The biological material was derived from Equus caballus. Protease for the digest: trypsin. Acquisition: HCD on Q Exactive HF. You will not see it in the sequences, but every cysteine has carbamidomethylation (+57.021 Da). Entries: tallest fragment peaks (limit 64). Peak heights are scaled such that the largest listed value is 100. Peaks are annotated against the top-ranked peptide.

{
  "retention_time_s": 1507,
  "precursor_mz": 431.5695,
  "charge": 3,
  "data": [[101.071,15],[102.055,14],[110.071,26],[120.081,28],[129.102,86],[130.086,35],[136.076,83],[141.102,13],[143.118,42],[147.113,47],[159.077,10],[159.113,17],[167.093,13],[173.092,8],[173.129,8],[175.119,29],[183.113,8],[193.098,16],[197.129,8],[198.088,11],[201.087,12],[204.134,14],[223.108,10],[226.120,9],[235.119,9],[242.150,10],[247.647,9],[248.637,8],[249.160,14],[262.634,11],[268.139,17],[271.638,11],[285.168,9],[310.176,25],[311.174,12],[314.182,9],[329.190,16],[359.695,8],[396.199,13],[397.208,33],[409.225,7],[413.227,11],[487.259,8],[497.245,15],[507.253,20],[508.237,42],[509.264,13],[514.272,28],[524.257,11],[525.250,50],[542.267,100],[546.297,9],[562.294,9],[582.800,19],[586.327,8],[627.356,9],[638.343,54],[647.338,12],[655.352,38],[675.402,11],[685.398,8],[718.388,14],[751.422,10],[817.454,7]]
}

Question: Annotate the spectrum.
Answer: [(542.267, "b4"), (129.102, "y1-H2O"), (136.076, "Imm-Y"), (147.113, "y1"), (508.237, "y4-NH3"), (655.352, "b5"), (130.086, "y1-NH3"), (397.208, "y3"), (514.272, "a4"), (310.176, "y2"), (507.253, "y4-H2O"), (268.139, "b2-NH3"), (101.071, "a1"), (102.055, "Imm-E"), (396.199, "b3-NH3"), (524.257, "b4-H2O"), (271.638, "b4++"), (262.634, "b4-H2O++"), (413.227, "b3"), (242.150, "int. IQ"), (627.356, "a5"), (285.168, "b2")]

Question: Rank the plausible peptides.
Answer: QRQEIIQSYK (confident, 99%)

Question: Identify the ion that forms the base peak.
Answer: The peak at m/z 542.267 is the ion b4, which here means the first 4 residues (QRQE), charge 1+.